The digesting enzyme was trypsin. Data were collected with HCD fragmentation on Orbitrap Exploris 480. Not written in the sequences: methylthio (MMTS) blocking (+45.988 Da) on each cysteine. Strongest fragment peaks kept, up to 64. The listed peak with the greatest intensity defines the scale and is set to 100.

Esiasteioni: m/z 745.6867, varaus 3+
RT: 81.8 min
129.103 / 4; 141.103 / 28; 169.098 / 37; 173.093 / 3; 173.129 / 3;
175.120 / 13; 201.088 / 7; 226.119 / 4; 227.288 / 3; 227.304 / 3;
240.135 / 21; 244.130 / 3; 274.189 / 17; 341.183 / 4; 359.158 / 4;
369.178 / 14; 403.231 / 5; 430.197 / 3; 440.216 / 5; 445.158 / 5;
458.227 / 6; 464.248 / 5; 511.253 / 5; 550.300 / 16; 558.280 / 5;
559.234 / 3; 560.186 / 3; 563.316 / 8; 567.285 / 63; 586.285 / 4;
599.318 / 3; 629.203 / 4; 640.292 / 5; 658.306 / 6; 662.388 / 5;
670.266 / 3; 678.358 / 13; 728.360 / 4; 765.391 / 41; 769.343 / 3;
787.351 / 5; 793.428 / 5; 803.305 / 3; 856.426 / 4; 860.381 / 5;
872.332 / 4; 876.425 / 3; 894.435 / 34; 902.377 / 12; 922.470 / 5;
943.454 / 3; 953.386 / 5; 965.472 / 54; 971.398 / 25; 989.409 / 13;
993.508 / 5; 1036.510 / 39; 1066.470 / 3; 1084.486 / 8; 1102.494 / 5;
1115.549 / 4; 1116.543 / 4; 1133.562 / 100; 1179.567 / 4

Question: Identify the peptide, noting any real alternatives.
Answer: VGSVDAEEDSIPAAESQFEVR, 99%

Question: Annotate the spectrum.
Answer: [(175.12, "y1"), (274.19, "y2"), (403.23, "y3"), (550.30, "y4"), (678.36, "y5"), (765.39, "y6"), (894.44, "y7"), (965.47, "y8"), (1036.51, "y9"), (1133.56, "y10"), (567.29, "y10^2"), (244.13, "b3"), (458.23, "b5"), (658.31, "b7"), (787.35, "b8"), (902.38, "b9"), (989.41, "b10"), (1102.49, "b11"), (876.43, "y7-H2O"), (1115.55, "y10-H2O"), (1116.54, "y10-NH3"), (558.28, "y10-H2O^2"), (226.12, "b3-H2O"), (440.22, "b5-H2O"), (511.25, "b6-H2O"), (640.29, "b7-H2O"), (769.34, "b8-H2O"), (971.40, "b10-H2O"), (1084.49, "b11-H2O"), (129.10, "a2"), (141.10, "int(PA-CO)"), (169.10, "int(PA)"), (173.09, "int(AE-CO)"), (201.09, "int(AE)"), (240.14, "int(PAA)"), (359.16, "int(GSVD)"), (369.18, "int(PAAE)"), (445.16, "int(DAEE)")]

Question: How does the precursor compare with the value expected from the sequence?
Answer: The theoretical m/z is 745.6852, which gives an error of +2.0 ppm.

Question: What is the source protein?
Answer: Translocase of chloroplast 159, chloroplastic (TOC159, O81283), residues 562 to 582 (other genes whose proteins hold it: 4).

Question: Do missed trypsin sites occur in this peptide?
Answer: Zero missed sites.

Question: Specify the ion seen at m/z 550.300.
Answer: It is y4 at m/z 550.300: the last 4 residues (FEVR), charge 1+.